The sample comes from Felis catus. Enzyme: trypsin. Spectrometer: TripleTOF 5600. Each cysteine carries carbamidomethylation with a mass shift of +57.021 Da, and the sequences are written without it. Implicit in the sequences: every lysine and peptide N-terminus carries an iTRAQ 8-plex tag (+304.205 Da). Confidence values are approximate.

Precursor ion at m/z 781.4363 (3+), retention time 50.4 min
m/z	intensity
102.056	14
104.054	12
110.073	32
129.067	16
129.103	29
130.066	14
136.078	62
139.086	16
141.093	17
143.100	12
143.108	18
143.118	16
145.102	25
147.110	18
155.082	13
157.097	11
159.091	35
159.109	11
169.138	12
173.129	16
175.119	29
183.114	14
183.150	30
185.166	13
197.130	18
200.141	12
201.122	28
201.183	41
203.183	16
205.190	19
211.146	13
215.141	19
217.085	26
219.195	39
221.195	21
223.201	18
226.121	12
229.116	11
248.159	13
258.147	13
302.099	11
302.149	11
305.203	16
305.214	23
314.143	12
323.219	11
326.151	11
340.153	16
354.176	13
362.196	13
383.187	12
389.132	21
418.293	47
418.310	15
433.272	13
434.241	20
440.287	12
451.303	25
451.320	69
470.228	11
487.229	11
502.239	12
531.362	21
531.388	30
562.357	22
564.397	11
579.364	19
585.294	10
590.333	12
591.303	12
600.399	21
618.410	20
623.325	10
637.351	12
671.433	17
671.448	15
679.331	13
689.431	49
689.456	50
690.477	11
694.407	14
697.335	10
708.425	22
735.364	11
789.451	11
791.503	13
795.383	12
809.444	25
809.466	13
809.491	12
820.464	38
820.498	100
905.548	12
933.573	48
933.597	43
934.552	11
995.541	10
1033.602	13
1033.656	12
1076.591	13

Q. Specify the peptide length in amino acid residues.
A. Length: 16 residues.

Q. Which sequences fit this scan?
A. LLSAMLVSEGDLTEQK, probability 99%

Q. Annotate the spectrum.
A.
102.056 → imm. E
104.054 → imm. M
302.099 → internal EGD
305.214 → intact tag
389.132 → internal SEGD
418.293 → b1
451.320 → y1
531.388 → b2
562.357 → y2-NH3
600.399 → b3-H2O
618.410 → b3
671.433 → b4-H2O
689.456 → b4
708.425 → y3
809.466 → y4
820.498 → b5
933.573 → b6
1076.591 → y7-H2O

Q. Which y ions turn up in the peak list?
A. y1, y3 and y4.